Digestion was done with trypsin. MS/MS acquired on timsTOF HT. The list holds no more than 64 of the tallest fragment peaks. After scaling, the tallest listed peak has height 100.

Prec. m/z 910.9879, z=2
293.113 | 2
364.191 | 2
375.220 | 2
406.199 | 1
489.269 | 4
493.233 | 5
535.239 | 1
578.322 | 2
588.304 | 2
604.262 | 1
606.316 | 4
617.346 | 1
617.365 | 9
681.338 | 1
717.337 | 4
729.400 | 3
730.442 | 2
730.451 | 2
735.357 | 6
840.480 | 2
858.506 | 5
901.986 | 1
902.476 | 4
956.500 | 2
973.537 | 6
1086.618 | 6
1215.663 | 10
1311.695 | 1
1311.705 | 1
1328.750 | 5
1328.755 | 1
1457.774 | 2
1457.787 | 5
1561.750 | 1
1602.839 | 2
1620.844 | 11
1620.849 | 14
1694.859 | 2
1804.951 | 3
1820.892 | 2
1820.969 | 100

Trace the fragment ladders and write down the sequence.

The neutral mass calculated from the precursor m/z 910.9879 and charge 2+ is 1819.961 Da.

y ions in order from the C-terminus, measured from water plus a proton (19.018):
y(n) 375.220: +356.202 = a gap of unknown composition
y(n) 489.269: +114.049 = N
y(n) 617.365: +128.096 = K
y(n) 730.442: +113.077 = L/I
y(n) 858.506: +128.064 = Q
y(n) 973.537: +115.031 = D
y(n) 1086.618: +113.081 = L/I
y(n) 1215.663: +129.045 = E
y(n) 1328.750: +113.087 = L/I
y(n) 1457.787: +129.037 = E
y(n) 1620.849: +163.062 = Y
Subtract the last y ion from the whole peptide (MH+): 200.12 = possibly L/I + S, or T + V (order not shown)

Take a proton (1.007) as the start and read the b series from the N-terminus:
b(n) 364.191: +363.184 = a gap of unknown composition
b(n) 493.233: +129.042 = E
b(n) 606.316: +113.083 = L/I
b(n) 735.357: +129.041 = E

The steps fix <gap 200.12>YELELDQLKN<gap 356.202>, where a mass stands for residues that they leave open. L stands for leucine or isoleucine, which have the same mass.

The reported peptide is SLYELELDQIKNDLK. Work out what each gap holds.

200.12: SL, 200.116 by calculation
356.202: DLK, 356.206 by calculation
Calculated mass 1819.957 Da; observed 1819.961 Da.

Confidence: near certain
Matched peaks: 375.220 -> y3; 489.269 -> y4; 617.365 -> y5; 730.442 -> y6; 858.506 -> y7; 973.537 -> y8; 1086.618 -> y9; 1215.663 -> y10; 1328.750 -> y11; 1457.787 -> y12; 729.400 -> y12^2; 1620.849 -> y13; 364.191 -> b3; 493.233 -> b4; 606.316 -> b5; 735.357 -> b6; 956.500 -> y8-NH3; 1311.705 -> y11-NH3; 1602.839 -> y13-H2O; 588.304 -> b5-H2O; 578.322 -> a5; 901.986 -> precursor-H2O^2; 902.476 -> precursor-NH3^2; 1820.969 -> precursor; 293.113 -> internal YE; 406.199 -> internal LYE; 535.239 -> internal YELE